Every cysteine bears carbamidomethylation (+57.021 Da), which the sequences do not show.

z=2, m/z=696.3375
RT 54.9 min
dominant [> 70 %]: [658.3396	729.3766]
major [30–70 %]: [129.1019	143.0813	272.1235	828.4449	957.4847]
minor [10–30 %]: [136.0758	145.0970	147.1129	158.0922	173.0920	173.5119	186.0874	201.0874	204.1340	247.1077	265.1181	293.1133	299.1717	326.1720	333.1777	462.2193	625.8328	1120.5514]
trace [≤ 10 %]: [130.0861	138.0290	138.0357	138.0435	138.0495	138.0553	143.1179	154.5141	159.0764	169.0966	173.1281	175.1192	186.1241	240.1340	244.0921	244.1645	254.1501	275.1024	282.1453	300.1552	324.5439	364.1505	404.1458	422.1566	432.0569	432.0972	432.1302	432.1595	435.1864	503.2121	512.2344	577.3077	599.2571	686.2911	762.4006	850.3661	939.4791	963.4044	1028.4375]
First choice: AAEYEVAPVEGEK
Match confidence: 99%
Elemental formula: C61H94N14O23
Monoisotopic mass: 1390.6616 Da
Observed mass: 1390.660 Da
Peak annotations: 129.10 (y1-18), 130.09 (y1-17), 136.08 (Imm-Y), 143.08 (b2), 147.11 (y1), 169.10 (int AP), 173.09 (int AE-28), 201.09 (int AE), 265.12 (int EY-28), 272.12 (b3), 275.10 (int EY-18), 282.15 (int EVA-18), 293.11 (int EY), 300.16 (int EVA), 326.17 (int PVE), 333.18 (y3), 364.15 (int AEY), 404.15 (int EYE-18), 422.16 (int EYE), 435.19 (b4), 462.22 (y4), 512.23 (int PVEGE), 658.34 (y6), 729.38 (y7), 828.44 (y8), 939.48 (y9-18), 957.48 (y9), 1120.55 (y10)

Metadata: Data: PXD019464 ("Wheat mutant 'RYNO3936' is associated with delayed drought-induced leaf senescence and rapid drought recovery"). Taxon: Triticum aestivum. Experimental condition: material: leaf. Digested with trypsin. The instrument in this experiment was Orbitrap Fusion.